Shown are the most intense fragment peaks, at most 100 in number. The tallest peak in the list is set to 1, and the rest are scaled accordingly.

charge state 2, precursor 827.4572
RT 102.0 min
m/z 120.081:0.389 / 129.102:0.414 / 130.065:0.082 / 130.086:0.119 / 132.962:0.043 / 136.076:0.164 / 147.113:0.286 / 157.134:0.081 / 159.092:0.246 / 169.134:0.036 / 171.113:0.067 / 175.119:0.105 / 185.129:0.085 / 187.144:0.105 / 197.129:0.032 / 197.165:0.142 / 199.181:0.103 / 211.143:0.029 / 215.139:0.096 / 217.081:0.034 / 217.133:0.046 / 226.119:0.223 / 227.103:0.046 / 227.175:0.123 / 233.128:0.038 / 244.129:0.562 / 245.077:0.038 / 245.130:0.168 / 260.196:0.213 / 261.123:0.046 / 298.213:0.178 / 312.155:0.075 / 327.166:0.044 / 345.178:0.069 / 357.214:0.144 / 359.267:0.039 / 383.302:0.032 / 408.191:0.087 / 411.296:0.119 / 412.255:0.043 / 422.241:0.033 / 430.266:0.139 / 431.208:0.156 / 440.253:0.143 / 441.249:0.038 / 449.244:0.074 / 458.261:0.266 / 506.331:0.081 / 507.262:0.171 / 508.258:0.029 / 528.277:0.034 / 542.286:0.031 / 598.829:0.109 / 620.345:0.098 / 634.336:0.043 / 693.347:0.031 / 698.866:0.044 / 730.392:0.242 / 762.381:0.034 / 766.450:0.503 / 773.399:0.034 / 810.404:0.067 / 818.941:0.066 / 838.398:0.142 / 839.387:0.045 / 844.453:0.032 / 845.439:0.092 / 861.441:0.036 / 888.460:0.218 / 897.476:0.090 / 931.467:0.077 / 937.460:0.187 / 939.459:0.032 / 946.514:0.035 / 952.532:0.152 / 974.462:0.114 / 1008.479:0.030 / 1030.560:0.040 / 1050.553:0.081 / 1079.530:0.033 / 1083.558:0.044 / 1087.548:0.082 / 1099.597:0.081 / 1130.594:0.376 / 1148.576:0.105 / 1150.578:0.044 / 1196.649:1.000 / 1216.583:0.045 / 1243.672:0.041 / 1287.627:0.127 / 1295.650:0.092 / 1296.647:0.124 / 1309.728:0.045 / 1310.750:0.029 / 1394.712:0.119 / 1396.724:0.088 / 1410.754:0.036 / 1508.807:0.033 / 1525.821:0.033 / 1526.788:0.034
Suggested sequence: KDTLPFWPYFVIK [high, 99%]
PTMs: none
Calculated mass: 1652.8967 Da
Precursor error: +1.9 ppm
Bond coverage: 11 of 12
Neutral mass: 1652.900 Da
Matched peaks:
y1	147.113
y2	260.196
y3	359.267
y4	506.331
y6	766.450
y7	952.532
y8	1099.597
y9	1196.649
y9²⁺	598.829
y10	1309.728
y12	1525.821
b2	244.129
b3	345.178
b4	458.261
b7	888.460
b9	1148.576
b10	1295.650
b11	1394.712
y1-H2O	129.102
y1-NH3	130.086
b2-H2O	226.119
b2-NH3	227.103
b3-H2O	327.166
b4-H2O	440.253
a4	430.266
precursor-NH3²⁺	818.941
int TL-CO	187.144
int TL-H2O	197.129
int LP	211.143
int TL	215.139
int DT	217.081
int PF-CO	217.133
int PY-CO	233.128
int PF	245.130
int PY	261.123
int PYF	408.191
int PFW	431.208
int PYFV	507.262
int PYFVI	620.345
Imm-F	120.081
Imm-Y	136.076
Imm-W	159.092
b10 iso1	1296.647
Probably mixed in: RKPATVEDWLAEIEDPVLMDR [z=3] - y1 175.119, y6 730.392, b8 897.476, y8 974.462, b9 1083.558, y9 1087.548, y10 1216.583, y11 1287.627, b12 1396.724

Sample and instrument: Sample: Paracoccus denitrificans SD1. The sample: material: cells. The protease used was trypsin. Precursors were fragmented using HCD; instrument: Orbitrap Exploris 480.